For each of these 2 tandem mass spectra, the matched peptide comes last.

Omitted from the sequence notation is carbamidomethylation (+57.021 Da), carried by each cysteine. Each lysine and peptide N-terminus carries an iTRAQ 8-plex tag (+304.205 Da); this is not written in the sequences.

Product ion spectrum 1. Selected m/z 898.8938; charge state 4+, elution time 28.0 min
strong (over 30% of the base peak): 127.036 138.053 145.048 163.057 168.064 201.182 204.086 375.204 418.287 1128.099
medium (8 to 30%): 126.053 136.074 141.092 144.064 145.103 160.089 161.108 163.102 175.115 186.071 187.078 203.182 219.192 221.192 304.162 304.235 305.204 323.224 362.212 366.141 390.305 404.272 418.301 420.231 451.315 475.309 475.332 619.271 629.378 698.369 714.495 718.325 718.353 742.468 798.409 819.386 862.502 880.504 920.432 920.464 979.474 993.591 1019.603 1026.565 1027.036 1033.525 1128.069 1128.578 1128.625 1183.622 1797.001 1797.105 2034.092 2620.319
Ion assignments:
304.162: y2 +ER
375.204: y3 +A
619.271: y5 +ED
718.325: y6 +V
819.386: y7 +T
920.432: y8 +T
1033.525: y9 +I
418.301: b1 +I
475.309: b2 +G
742.468: b5 +PGI
390.305: a1
138.053: HexNAc fragment
144.064: HexNAc fragment
168.064: HexNAc-2H2O
204.086: HexNAc
366.141: HexHexNAc
1026.565: Y0++
1128.099: Y1++
2620.319: Y3
136.074: imm(Y)
Call: IGPGIYNITTVEDAER with an N-glycan of about 1540 Da, composition not settled
Posterior probability: 90%
Precursor neutral mass: 3591.546 Da

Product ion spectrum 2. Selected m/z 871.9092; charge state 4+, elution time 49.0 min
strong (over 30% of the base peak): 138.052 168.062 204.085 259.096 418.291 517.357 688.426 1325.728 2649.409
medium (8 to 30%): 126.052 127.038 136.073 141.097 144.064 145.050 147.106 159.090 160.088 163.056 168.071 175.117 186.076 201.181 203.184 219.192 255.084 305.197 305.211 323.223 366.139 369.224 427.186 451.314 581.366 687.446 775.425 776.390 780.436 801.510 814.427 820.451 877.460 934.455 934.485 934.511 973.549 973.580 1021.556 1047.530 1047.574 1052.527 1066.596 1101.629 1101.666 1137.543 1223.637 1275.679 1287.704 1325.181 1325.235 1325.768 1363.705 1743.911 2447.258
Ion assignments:
175.117: y1 +R
418.291: b1 +I
517.357: b2 +V
688.426: b4 +GN
801.510: b5 +I
973.549: b7 +GD
1101.629: b8 +Q
1287.704: b9 +W
144.064: HexNAc fragment
168.062: HexNAc-2H2O
186.076: HexNAc-H2O
204.085: HexNAc
366.139: HexHexNAc
1223.637: Y0++
1325.181: Y1++
2649.409: Y1
159.090: imm(W)
305.211: intact tag
Call: IVGNIGDQWSDILGTNIGNR with an N-glycan of about 1038 Da, composition not settled
Posterior probability: 90%
Precursor neutral mass: 3483.608 Da

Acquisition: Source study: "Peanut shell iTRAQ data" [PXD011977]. Material from Arachis hypogaea was analysed. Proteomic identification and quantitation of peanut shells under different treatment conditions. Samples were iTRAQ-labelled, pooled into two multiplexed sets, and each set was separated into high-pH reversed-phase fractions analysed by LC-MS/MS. Recorded for this sample: run type: fraction series; material: shell; extract: high-pH reversed-phase peptide fraction; itraq channels: mixed treatment conditions. Protein cleavage by trypsin. The instrument in this experiment was TripleTOF 5600.